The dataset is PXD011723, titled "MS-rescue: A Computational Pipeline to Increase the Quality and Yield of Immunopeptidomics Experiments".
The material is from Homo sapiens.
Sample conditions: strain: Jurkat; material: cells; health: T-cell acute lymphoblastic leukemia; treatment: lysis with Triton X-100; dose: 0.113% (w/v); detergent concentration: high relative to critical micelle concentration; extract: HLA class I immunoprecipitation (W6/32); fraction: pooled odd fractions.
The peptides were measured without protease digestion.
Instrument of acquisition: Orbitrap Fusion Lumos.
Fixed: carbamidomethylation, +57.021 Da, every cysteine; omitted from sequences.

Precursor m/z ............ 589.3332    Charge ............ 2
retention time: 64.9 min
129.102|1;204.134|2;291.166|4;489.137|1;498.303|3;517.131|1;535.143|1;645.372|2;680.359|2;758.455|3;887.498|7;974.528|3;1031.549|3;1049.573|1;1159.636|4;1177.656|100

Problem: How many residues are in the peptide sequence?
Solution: Residues: 10.

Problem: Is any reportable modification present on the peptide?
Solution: No, nothing to report.

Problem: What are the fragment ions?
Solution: 204.134 [y2 +GK] | 291.166 [y3 +S] | 680.359 [y6 +FLE] | 498.303 [b4] | 645.372 [b5 +F] | 758.455 [b6 +L] | 887.498 [b7 +E] | 974.528 [b8 +S] | 1031.549 [b9 +G] | 129.102 [y1-H2O] | 1177.656 [precursor]

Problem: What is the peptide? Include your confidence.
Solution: RLIDFLESGK
How sure: 99%